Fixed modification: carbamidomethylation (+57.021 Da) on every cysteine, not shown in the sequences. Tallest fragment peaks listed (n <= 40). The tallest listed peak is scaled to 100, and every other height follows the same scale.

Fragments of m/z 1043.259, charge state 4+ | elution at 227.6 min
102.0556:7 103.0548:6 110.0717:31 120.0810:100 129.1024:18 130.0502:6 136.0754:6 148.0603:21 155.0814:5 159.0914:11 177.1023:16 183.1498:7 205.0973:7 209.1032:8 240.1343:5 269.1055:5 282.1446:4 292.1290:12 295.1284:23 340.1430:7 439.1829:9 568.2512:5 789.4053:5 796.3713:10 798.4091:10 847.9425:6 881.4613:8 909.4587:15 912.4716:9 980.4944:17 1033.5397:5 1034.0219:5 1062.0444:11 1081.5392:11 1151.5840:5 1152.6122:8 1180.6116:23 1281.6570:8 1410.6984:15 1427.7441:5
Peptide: SYNRFQIATVTEKGVEIEGPLSTETNWDIAHMISGFE - 90%
Modifications: none
Theoretical neutral mass: 4169.0052 Da
Matched intensity: 88%
Species: Homo sapiens
Precursor neutral mass: 4169.007 Da
Fragment matches: 148.0603 y1, 295.1284 y2, 439.1829 y4, 796.3713 b6, 909.4587 b7, 980.4944 b8, 1081.5392 b9, 1180.6116 b10, 1281.6570 b11, 1410.6984 b12, 798.4091 b14^2, 847.9425 b15^2, 912.4716 b16^2, 1033.5397 b18^2, 1062.0444 b19^2, 130.0502 y1-H2O, 789.4053 b14-H2O^2, 881.4613 a7, 1152.6122 a10, 155.0814 int. GP, 177.1023 int. GF-CO, 205.0973 int. GF, 209.1032 int. AH, 269.1055 int. HM, 292.1290 int. SGF, 340.1430 int. AHM, 102.0556 imm(E), 110.0717 imm(H), 120.0810 imm(F), 136.0754 imm(Y), 159.0914 imm(W)

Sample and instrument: Species sampled: Homo sapiens. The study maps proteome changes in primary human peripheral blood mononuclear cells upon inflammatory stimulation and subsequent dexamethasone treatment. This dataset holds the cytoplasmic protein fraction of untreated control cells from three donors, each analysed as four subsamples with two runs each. Spectra were acquired by HCD fragmentation.